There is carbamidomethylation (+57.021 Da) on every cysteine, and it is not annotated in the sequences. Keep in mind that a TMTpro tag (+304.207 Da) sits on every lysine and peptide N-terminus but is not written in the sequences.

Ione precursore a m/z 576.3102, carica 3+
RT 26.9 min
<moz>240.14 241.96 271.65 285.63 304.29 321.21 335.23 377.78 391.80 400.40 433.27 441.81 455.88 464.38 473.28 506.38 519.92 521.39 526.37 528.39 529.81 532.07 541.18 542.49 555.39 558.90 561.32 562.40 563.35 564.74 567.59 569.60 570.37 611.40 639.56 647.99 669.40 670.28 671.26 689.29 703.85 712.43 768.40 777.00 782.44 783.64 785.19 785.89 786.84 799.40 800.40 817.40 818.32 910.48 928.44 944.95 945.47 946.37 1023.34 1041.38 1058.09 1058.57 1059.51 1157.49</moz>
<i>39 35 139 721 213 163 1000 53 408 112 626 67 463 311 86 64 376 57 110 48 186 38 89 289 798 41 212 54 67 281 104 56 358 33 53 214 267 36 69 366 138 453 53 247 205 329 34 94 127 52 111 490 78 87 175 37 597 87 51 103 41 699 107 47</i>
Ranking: {"QHVLQQQQEER": "99%"}
Modified residues: only the fixed ones
Molecular formula: C66[13C]7H120N22[15N]2O24
Calculated mass: 1725.9083 Da
Mass error: +0.3 ppm
Protein match: Protein bassoon (Bsn, O88737)
Location: 2432-2442
Species: Mus musculus
Observed mass: 1725.909 Da
Order not shown by the fragments: Q1-H2, Q8-E9
Matched peaks:
b2^2+ 285.63
y2 304.29
b3^2+ 335.23
b4^2+ 391.80
y6-H2O^2+ 400.40
y3 or b1 433.27
b5^2+ 455.88
y7^2+ 473.28
b6^2+ 519.92
y8^2+ 529.81
y4 561.32
y4 iso1 562.40
b2 570.37
y10^2+ or b8^2+ 647.99
b3 669.40
b3 iso1 670.28
y5 689.29
b9-NH3^2+ or b9-H2O^2+ 703.85
b9^2+ 712.43
b10^2+ 777.00
b4 782.44
y6-H2O 799.40
y6-NH3 800.40
y6 817.40
y6 iso1 818.32
b5 910.48
y7-NH3 928.44
y7 945.47
y7 iso1 946.37
y8 1058.57
y8 iso1 1059.51
y9 1157.49

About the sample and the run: Species sampled: Mus musculus. Conditions of this sample: material: retina; mixed conditions: nine mouse strains at 4, 12 and 18 months, both sexes, plus pooled carrier channel. The proteins were cleaved with trypsin. Instrument = Orbitrap Eclipse; fragmentation = CID. Expect fragment mass errors of up to 0.5 m/z.